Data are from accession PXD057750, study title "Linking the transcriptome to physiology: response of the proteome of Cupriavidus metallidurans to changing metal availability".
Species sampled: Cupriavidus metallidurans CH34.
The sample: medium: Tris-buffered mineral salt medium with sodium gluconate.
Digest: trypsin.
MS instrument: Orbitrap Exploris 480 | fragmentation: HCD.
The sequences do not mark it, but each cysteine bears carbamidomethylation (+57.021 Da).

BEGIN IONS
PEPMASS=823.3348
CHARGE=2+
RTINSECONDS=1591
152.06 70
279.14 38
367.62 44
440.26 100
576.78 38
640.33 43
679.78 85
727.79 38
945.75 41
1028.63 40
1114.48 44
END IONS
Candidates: {"ASEPM(ox)DDEDAEPAPR": 0.90}
Mods: oxidation on M5
Theoretical neutral mass: 1644.6573 Da
Precursor error: -1.4 ppm
Explained intensity: 47%
Bond coverage: 4 of 14
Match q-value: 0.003
Residues the ladder does not order: A1-E3, P4-M5, D6-D9, A10-E11, P12-R15
Peak assignments:
- 440.26: y4
- 640.33: y6
- 1114.48: y10
- 679.78: y12^2